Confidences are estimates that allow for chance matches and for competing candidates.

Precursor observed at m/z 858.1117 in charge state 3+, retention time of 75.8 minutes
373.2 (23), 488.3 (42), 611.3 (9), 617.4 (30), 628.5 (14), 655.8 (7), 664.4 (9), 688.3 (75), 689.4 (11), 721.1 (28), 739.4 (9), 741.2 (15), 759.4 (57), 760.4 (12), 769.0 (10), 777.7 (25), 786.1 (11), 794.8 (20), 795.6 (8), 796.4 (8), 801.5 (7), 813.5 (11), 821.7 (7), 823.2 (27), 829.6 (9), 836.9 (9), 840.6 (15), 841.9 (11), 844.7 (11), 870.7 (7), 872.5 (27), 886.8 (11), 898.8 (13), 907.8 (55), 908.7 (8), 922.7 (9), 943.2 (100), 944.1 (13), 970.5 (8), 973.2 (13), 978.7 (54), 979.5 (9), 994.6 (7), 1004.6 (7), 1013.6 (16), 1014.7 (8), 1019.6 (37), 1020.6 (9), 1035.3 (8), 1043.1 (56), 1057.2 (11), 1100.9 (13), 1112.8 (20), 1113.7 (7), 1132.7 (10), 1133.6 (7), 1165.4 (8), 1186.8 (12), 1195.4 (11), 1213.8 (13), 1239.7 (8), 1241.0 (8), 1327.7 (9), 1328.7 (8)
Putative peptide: AIDDNVANSIVSQLLFLAAEDPEK
P(correct): 99%
Modified residues: none | Precursor mass error: +2.5 ppm | Share of listed intensity explained: 71% | Bond coverage: 14 of 23 | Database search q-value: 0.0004 | Peptide ends: one end was not made by the enzyme | Residues whose order the peaks leave open: A1-V6, A7-N8, S9-I10, S12-Q13, P22-E23
Identified fragments: 943.2: b18++, 688.3: y6+, 759.4: y7+, 1043.1: b20++, 907.8: b17++, 978.7: b19++, 488.3: y4+, 1019.6: y9+, 617.4: y5+, 721.1: b14++, 872.5: y8+, 777.7: b15++, 373.2: y3+, 1112.8: b11+, 1013.6: b10+, 628.5: b6+, 1100.9: b21++, 1213.8: b23++, 973.2: y18++, 898.8: b17-H2O++, 760.4: y7+ M+1, 689.4: y6+ M+1, 813.5: b8+, 1132.7: y10+, 1327.7: b13+, 611.3: b6-NH3+, 664.4: b13++, 1020.6: y9+ M+1, 1328.7: b13+ M+1, 1014.7: b10+ M+1, 1133.6: y10+ M+1, 1113.7: b11+ M+1

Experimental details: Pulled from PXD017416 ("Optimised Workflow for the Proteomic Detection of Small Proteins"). Taxonomy: Bacillus subtilis subsp. subtilis str. 168. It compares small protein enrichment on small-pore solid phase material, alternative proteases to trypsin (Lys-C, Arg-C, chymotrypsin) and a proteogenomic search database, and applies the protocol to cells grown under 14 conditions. The sample: strain: 168 trp+; material: cells (intracellular proteins); extract: Lys-C digest; method: LTQ Orbitrap Elite, CID. Enzyme: trypsin. Ions fragmented via CID. Expect fragment mass errors of up to 0.5 m/z.